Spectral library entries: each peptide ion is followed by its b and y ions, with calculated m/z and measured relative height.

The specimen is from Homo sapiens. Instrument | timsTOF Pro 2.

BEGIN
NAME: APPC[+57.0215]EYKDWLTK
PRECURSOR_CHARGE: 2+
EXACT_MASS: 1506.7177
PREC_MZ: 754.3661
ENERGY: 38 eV
Ion m/z	Abundance	Annotation
248.160	1000	y2
361.245	690	y3
1339.635	607	y10
547.324	442	y4
1361.620	438	b11
662.351	405	y5
1242.582	397	y9
953.509	339	y7
1147.488	322	b9
1082.552	231	y8
1260.572	83	b10
END

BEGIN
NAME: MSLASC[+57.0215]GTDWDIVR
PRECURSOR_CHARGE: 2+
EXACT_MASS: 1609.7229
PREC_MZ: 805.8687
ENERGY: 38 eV
Ion m/z	Abundance	Annotation
332.164	1000	b3
688.378	838	y5
1121.504	609	y9
803.405	414	y6
904.452	411	y7
403.201	360	b4
219.080	354	b2
490.233	323	b5
502.298	263	y4
923.360	244	b9
1279.574	153	y11
1208.536	142	y10
650.264	127	b6
961.474	59	y8
END

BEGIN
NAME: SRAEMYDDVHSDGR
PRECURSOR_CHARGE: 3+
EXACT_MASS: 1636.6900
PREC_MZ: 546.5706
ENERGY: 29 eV
Ion m/z	Abundance	Annotation
335.667	1000	y6++
670.327	932	y6
968.378	842	b8
575.261	723	b5
347.167	627	y3
1067.446	593	b9
853.351	537	b7
434.199	503	y4
571.258	367	y5
END

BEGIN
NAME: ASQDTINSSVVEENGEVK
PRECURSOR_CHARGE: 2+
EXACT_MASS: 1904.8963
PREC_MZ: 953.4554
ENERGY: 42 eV
Ion m/z	Abundance	Annotation
675.331	1000	y6
503.210	983	b5
546.288	877	y5
287.135	776	b3
903.442	776	y8
1002.510	776	y9
402.162	726	b4
730.337	615	b7
1176.574	581	y11
804.373	514	y7
1089.542	514	y10
432.245	508	y4
616.294	497	b6
1102.537	480	b11
817.369	458	b8
1290.617	369	y12
1403.701	307	y13
END

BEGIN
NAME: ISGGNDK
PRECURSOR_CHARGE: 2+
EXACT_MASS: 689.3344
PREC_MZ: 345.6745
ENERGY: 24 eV
Ion m/z	Abundance	Annotation
577.258	1000	y6
258.145	679	b3
262.140	574	y2
376.183	498	y3
490.226	446	y5
433.204	380	y4
429.209	331	b5
END

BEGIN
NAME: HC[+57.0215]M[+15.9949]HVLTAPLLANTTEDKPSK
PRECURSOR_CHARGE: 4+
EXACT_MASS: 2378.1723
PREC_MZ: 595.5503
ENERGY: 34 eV
Ion m/z	Abundance	Annotation
588.786	1000	b10++
645.328	860	b11++
483.718	851	b8++
582.191	747	b4
287.663	726	y5++
341.133	583	b5++
448.199	557	b7++
804.410	554	y7
680.847	548	b12++
397.675	501	b6++
532.244	469	b9++
602.314	467	y11++
703.362	434	y6
298.097	423	b2
545.772	423	y10++
331.198	370	y3
1090.537	329	y10
574.320	318	y5
445.132	297	b3
903.437	260	b16++
905.457	245	y8
681.260	242	b5
1019.500	239	y9
1073.525	230	b19++
1176.565	230	b10
1203.622	230	y11
459.293	216	y4
895.391	166	b7
966.428	105	b8
END